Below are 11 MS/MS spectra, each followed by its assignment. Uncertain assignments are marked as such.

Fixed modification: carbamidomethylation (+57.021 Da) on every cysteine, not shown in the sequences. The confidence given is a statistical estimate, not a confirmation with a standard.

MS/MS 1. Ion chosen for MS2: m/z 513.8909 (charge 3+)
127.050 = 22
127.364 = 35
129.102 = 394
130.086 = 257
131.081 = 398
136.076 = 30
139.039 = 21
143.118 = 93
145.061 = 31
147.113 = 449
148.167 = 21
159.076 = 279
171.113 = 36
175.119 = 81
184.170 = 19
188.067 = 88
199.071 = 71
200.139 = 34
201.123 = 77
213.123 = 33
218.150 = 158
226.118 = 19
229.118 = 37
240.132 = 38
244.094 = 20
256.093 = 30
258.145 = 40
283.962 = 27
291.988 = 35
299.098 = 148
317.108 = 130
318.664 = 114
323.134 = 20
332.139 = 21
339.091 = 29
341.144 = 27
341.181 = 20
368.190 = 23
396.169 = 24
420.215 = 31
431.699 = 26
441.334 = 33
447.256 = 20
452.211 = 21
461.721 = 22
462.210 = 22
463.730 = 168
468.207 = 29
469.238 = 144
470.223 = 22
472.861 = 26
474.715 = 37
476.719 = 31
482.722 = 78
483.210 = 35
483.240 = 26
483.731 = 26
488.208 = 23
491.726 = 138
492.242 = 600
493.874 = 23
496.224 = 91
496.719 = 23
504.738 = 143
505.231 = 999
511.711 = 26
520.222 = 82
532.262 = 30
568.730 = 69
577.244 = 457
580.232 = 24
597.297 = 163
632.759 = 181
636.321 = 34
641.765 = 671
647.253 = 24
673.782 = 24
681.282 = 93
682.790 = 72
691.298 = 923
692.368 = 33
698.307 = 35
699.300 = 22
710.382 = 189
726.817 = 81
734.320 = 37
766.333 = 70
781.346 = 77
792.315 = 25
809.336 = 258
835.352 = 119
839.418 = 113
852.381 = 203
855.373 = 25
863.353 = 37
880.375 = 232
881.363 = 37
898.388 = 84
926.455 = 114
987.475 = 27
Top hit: SAVENCQDSW(diox)RR
Confidence in the match: fairly confident
Mods: dioxidation on W10 | Molecular formula: C60H94N22O24S | Calculated mass: 1538.6532 Da | Mass error: -1.5 ppm | Bond coverage: 7 of 11 | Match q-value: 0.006
Assignments: 131.081 a2, 159.076 b2, 175.119 y1, 240.132 b3-H2O, 258.145 b3, 318.664 y4(2+), 462.210 internal-SW(diox)R, 511.711 y7-NH3(2+), 520.222 y7(2+), 532.262 y3-NH3, 568.730 y8-NH3(2+), 577.244 y8(2+), 632.759 y9-H2O(2+), 636.321 y4, 641.765 y9(2+), 682.790 y10-NH3(2+), 691.298 y10(2+), 726.817 y11(2+), 734.320 y5-NH3

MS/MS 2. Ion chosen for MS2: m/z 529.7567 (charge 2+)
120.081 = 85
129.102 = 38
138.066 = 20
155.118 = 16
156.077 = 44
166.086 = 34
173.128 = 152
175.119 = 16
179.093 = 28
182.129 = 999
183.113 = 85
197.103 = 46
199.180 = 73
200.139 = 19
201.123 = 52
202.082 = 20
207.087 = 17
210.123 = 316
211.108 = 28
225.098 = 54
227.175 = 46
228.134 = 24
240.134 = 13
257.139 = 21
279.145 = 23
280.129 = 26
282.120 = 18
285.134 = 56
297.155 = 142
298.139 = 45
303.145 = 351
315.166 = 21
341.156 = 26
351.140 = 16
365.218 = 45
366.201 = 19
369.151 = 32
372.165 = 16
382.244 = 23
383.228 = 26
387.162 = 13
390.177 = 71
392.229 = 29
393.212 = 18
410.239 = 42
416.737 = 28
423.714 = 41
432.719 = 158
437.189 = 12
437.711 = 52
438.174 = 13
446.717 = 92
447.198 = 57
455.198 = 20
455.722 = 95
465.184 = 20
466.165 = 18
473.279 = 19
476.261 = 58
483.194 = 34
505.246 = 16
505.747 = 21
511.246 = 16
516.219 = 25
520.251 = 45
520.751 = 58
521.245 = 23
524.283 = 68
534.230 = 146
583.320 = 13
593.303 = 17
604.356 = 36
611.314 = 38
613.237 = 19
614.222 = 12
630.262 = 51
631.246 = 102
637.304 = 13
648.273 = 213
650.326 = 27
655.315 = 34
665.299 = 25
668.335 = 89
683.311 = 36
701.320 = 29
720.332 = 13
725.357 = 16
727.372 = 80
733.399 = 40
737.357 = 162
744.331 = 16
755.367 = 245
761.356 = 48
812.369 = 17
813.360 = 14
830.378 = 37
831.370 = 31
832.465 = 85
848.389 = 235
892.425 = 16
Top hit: no peptide assigned

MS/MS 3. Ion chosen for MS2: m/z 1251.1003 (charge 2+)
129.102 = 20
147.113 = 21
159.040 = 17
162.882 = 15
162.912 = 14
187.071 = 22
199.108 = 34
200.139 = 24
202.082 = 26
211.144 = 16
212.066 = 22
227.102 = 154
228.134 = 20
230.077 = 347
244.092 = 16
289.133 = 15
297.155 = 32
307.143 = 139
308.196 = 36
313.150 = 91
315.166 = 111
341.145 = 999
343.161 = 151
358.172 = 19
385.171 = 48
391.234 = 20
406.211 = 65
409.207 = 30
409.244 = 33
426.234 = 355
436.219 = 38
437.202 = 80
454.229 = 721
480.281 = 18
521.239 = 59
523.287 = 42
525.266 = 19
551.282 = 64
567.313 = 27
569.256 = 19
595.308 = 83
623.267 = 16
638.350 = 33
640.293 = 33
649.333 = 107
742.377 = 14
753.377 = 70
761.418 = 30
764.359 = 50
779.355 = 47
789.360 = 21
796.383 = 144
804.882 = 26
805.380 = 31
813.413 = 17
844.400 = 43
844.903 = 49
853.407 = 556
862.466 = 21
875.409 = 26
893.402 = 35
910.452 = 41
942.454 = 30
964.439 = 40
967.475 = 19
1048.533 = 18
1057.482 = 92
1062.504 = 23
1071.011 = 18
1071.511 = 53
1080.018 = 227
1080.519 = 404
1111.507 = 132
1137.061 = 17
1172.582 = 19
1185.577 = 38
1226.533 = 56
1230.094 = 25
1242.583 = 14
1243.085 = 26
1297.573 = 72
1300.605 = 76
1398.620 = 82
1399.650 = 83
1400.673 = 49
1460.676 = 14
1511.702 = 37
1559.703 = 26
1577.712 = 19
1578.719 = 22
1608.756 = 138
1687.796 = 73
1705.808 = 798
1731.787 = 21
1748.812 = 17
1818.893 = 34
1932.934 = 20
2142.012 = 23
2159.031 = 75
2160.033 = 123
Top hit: (carb)-DAIPENLPPLTADFAEDKDVCK
Confidence in the match: leaning
Assignments: 129.102 y1-H2O, 147.113 y1, 159.040 b1, 187.071 internal-AD, 199.108 internal-PE-CO, 200.139 internal-NL-CO, 202.082 a2, 211.144 internal-IP, 212.066 b2-H2O, 227.102 internal-PE, 228.134 internal-NL, 230.077 b2, 244.092 internal-EN, 289.133 y2-H2O, 307.143 y2, 308.196 internal-LPP, 315.166 a3, 341.145 internal-PEN, 343.161 b3, 406.211 y3, 409.244 internal-PPLT, 454.229 internal-IPEN, 480.281 internal-PPLTA, 521.239 y4, 551.282 internal-PENLP, 569.256 b5, 595.308 internal-PPLTAD, 649.333 y5, 764.359 y6, 779.355 b7-NH3, 796.383 b7, 804.882 y14(2+), 805.380 y14(2+) iso1, 844.400 y15-H2O(2+), 844.903 y15-H2O(2+) iso1, 853.407 y15(2+), 893.402 y7, 964.439 y8, 1071.011 y19-H2O(2+), 1071.511 y19-NH3(2+), 1080.018 y19(2+), 1080.519 y19(2+) iso1, 1111.507 y9, 1226.533 y10, 1242.583 p-NH3(2+), 1243.085 p-NH3(2+) iso1, 1297.573 y11, 1398.620 y12, 1511.702 y13, 1608.756 y14, 1687.796 y15-H2O, 1705.808 y15, 1818.893 y16, 1932.934 y17, 2142.012 y19-NH3, 2159.031 y19, 2160.033 y19 iso1

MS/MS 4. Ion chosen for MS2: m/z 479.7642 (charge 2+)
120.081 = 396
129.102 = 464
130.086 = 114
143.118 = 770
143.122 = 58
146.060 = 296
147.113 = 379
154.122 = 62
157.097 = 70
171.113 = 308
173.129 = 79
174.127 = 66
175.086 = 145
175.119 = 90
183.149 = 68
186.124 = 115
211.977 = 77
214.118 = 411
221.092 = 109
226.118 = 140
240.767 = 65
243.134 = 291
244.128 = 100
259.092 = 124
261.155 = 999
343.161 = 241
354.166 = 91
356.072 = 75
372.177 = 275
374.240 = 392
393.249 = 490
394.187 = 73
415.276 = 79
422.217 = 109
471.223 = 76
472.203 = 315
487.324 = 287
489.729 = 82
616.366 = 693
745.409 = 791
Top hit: (carb)-GLEELINK
Confidence in the match: fairly confident
Mods: carbamylation on the N-terminus | Molecular formula: C41H71N11O15 | Calculated mass: 957.5131 Da | Mass error: +0.8 ppm | Bond coverage: 6 of 7 | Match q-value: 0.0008
Assignments: 129.102 y1-H2O, 130.086 y1-NH3, 147.113 y1, 186.124 a2, 214.118 b2, 243.134 internal-LE, 244.128 y2-NH3, 259.092 internal-EE, 261.155 y2, 343.161 b3, 354.166 internal-LEE-H2O, 372.177 internal-LEE, 374.240 y3, 472.203 b4, 487.324 y4, 616.366 y5, 745.409 y6

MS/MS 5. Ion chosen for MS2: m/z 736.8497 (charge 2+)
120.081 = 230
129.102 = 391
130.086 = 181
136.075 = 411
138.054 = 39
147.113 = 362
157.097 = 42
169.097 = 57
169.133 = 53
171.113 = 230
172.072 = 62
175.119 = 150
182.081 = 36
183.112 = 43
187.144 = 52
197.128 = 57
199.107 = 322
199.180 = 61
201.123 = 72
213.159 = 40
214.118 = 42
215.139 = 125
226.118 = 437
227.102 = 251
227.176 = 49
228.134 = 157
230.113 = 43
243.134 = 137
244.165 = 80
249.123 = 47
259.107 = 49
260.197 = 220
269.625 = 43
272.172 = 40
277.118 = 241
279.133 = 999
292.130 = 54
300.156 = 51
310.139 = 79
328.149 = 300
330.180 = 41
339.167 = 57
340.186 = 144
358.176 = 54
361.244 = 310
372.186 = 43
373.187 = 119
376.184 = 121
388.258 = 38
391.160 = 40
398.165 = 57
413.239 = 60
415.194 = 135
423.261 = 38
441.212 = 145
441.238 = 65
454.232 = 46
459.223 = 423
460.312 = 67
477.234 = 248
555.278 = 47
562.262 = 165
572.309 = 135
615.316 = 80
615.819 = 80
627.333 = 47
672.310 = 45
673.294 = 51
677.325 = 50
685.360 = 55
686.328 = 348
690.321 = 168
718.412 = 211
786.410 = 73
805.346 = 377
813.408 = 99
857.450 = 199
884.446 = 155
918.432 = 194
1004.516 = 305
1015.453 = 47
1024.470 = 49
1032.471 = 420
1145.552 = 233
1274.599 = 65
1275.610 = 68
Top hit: TPELNLDQFH(ox)DK
Confidence in the match: tentative
Assignments: 120.081 Imm-F, 129.102 y1-H2O, 130.086 y1-NH3, 147.113 y1, 171.113 a2, 199.107 b2, 300.156 a3, 310.139 b3-H2O, 328.149 b3, 340.186 internal-PEL, 391.160 internal-DQF, 398.165 y3-NH3, 413.239 a4, 415.194 y3, 441.238 b4, 454.232 internal-PELN, 555.278 b5, 562.262 y4, 672.310 y5-H2O, 673.294 y5-NH3, 677.325 y11-H2O(2+), 686.328 y11(2+), 690.321 y5, 805.346 y6, 918.432 y7, 1015.453 y8-NH3, 1032.471 y8, 1145.552 y9, 1274.599 y10, 1275.610 y10 iso1

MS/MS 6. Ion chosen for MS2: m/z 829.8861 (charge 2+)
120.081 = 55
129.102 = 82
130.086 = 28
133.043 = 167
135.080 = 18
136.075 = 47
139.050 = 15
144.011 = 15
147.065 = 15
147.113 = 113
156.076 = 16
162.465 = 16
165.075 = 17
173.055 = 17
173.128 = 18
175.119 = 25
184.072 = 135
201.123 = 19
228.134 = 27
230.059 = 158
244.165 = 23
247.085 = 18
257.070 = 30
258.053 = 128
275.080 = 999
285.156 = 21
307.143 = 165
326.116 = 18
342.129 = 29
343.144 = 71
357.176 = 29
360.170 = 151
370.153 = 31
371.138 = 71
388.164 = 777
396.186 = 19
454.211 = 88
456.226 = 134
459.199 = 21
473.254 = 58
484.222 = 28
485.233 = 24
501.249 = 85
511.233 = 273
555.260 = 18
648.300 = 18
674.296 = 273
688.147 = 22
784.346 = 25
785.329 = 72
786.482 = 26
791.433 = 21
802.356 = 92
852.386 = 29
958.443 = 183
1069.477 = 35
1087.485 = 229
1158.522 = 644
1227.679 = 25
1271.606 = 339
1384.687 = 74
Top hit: CNLLAEK(fo)QYGFCK
Confidence in the match: fairly confident
Mods: formylation on K7 | Molecular formula: C72H111N19O22S2 | Calculated mass: 1657.7592 Da | Mass error: -1.0 ppm | Bond coverage: 11 of 12 | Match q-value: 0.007
Assignments: 120.081 Imm-F, 129.102 y1-H2O, 130.086 y1-NH3, 133.043 a1, 136.075 Imm-Y, 147.113 y1, 228.134 internal-NL, 247.085 a2, 257.070 b2-H2O, 258.053 b2-NH3, 275.080 b2, 285.156 internal-K(fo)Q, 307.143 y2, 357.176 internal-AEK(fo), 360.170 a3, 370.153 b3-H2O, 371.138 b3-NH3, 388.164 b3, 454.211 y3, 473.254 a4, 484.222 b4-NH3, 485.233 internal-AEK(fo)Q, 501.249 b4, 511.233 y4, 555.260 b5-NH3, 674.296 y5, 785.329 y6-NH3, 802.356 y6, 958.443 y7, 1069.477 y8-H2O, 1087.485 y8, 1158.522 y9, 1271.606 y10, 1384.687 y11

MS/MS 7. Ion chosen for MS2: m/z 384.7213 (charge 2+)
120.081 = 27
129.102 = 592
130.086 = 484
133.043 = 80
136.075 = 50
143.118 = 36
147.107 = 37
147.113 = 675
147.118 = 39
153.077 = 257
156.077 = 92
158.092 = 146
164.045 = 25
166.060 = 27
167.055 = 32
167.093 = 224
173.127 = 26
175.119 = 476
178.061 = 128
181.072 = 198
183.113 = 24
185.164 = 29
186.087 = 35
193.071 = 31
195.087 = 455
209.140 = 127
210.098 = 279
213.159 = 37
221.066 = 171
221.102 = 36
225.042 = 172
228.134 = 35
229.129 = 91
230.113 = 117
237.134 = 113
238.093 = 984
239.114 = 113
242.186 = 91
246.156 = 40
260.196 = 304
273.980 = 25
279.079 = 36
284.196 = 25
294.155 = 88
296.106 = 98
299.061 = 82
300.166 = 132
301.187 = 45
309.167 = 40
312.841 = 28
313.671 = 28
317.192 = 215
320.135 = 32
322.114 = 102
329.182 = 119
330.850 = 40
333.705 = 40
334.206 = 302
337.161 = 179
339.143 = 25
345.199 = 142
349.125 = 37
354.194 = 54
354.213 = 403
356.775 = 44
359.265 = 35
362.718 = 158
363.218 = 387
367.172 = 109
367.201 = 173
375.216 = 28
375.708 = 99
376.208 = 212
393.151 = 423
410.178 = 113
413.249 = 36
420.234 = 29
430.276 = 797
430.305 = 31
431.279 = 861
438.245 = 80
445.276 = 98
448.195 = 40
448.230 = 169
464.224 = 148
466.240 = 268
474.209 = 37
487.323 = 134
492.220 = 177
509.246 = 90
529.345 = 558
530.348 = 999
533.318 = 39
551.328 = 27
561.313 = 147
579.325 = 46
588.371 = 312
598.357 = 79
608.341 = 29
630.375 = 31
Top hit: (carb)-HTGAVLK
Confidence in the match: fairly confident
Mods: carbamylation on the N-terminus | Molecular formula: C33H57N11O10 | Calculated mass: 767.4290 Da | Mass error: -1.2 ppm | Bond coverage: 6 of 6 | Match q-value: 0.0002
Assignments: 129.102 y1-H2O, 130.086 y1-NH3, 147.113 y1, 153.077 a1, 181.072 b1, 242.186 y2-H2O, 260.196 y2, 339.143 b3, 359.265 y3, 376.208 p-NH3(2+), 410.178 b4, 430.305 y4, 487.323 y5, 509.246 b5, 588.371 y6

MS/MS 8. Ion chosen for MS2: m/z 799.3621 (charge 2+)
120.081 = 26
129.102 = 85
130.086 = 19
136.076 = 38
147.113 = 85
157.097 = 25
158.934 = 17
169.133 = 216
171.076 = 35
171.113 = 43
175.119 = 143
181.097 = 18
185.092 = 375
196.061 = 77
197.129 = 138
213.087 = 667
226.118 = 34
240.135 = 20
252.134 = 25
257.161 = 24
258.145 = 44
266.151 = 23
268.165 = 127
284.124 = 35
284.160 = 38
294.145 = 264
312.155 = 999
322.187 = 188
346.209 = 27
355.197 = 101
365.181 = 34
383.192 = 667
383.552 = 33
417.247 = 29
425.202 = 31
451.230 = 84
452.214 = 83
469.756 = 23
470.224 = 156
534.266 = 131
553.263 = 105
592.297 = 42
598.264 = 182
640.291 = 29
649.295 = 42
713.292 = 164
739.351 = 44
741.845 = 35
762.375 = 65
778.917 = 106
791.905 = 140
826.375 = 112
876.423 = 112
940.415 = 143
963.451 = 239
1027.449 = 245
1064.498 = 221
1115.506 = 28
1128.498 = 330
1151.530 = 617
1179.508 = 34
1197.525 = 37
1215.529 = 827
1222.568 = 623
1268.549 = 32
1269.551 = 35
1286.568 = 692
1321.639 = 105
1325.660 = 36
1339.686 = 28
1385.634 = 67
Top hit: not identified

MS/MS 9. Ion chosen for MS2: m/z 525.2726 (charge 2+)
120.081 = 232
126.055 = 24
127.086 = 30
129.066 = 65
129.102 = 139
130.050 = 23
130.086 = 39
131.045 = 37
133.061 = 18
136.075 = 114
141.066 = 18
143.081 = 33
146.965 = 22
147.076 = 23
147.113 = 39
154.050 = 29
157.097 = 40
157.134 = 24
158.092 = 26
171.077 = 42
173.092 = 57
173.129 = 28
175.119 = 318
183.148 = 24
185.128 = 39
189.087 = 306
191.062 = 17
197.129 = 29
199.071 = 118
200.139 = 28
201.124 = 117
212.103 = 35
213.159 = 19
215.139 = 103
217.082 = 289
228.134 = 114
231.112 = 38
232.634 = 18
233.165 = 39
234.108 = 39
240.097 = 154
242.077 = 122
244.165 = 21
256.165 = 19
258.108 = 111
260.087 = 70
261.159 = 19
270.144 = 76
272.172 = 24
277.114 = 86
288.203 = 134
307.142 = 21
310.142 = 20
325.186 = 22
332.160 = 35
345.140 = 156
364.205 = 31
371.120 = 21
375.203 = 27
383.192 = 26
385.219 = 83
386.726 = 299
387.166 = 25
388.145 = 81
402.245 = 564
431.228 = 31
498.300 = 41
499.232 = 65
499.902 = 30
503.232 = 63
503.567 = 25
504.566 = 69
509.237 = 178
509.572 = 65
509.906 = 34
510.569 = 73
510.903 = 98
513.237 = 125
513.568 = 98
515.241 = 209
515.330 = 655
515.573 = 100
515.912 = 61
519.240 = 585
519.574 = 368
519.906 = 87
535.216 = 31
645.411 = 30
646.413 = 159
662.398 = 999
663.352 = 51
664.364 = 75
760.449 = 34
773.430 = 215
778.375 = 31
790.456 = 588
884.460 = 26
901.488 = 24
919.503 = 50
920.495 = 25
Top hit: (carb)-SEQFINLR
Confidence in the match: fairly confident
Mods: carbamylation on the N-terminus | Molecular formula: C45H72N14O15 | Calculated mass: 1048.5302 Da | Mass error: +0.5 ppm | Bond coverage: 7 of 7 | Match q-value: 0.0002
Assignments: 120.081 Imm-F, 131.045 b1, 158.092 y1-NH3, 175.119 y1, 200.139 internal-IN-CO, 228.134 internal-IN, 233.165 internal-FI-CO, 240.097 internal-EQ-H2O, 242.077 b2-H2O, 258.108 internal-EQ, 260.087 b2, 261.159 internal-FI, 288.203 y2, 371.120 b3-NH3, 375.203 internal-FIN, 385.219 y3-NH3, 388.145 b3, 402.245 y3, 498.300 y4-NH3, 515.330 y4, 535.216 b4, 662.398 y5, 773.430 y6-NH3, 790.456 y6, 901.488 y7-H2O, 919.503 y7

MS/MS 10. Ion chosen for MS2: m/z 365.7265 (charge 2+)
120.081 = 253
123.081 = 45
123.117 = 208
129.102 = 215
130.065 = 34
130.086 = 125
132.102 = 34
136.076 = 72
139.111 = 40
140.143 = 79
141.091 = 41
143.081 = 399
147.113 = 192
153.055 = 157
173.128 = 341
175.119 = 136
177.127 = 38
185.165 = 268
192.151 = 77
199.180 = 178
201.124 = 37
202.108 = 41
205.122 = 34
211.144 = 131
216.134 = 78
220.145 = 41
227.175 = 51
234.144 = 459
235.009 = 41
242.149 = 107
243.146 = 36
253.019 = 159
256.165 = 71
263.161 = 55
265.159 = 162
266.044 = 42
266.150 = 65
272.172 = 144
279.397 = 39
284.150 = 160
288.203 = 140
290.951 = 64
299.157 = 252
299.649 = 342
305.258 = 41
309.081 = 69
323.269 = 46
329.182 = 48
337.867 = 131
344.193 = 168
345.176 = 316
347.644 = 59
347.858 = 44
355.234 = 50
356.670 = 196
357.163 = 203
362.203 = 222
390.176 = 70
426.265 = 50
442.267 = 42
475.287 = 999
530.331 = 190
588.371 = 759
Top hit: (carb)-VVISAAK
Confidence in the match: leaning
Assignments: 129.102 y1-H2O, 130.086 y1-NH3, 143.081 b1, 147.113 y1, 201.124 y2-NH3, 242.149 b2, 355.234 b3, 442.267 b4, 588.371 y6

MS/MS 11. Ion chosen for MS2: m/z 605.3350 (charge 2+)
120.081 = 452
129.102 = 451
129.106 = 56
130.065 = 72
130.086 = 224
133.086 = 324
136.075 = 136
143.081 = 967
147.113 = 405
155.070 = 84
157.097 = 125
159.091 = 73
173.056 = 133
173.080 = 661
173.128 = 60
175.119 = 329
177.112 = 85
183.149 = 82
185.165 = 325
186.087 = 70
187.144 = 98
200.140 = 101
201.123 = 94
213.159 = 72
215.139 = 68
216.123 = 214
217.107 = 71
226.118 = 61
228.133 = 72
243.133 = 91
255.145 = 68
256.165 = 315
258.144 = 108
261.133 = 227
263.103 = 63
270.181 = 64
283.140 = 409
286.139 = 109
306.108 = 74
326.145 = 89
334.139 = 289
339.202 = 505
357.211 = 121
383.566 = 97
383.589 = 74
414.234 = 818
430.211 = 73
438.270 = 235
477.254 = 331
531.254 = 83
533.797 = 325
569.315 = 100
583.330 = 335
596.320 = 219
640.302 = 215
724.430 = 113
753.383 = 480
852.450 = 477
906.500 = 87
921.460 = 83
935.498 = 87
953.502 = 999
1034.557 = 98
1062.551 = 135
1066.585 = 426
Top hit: AAITMQRYVR selected as M+1
Confidence in the match: fairly confident
Mods: none | Molecular formula: C52H89N17O14S | Calculated mass: 1207.6496 Da | Bond coverage: 5 of 9 | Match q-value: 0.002
Assignments: 136.075 Imm-Y, 143.081 b2, 175.119 y1, 256.165 b3, 339.202 b4-H2O, 357.211 b4, 477.254 y7(2+), 533.797 y8(2+), 569.315 y9(2+), 596.320 p-NH3(2+), 852.450 y6, 935.498 y7-H2O, 953.502 y7, 1034.557 b9, 1066.585 y8

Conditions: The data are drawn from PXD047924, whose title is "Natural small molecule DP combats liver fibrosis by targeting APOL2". The sample under study is from Homo sapiens. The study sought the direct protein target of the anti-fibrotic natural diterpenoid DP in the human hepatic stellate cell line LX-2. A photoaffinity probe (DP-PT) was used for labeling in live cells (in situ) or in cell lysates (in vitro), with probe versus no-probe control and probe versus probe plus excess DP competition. The sample: strain: LX-2; material: hepatic stellate cells (live-cell labeling); comparison: 10 µM DP-PT probe versus no-probe control. Proteolysis: trypsin. The instrument was Q Exactive, and the fragmentation method was HCD.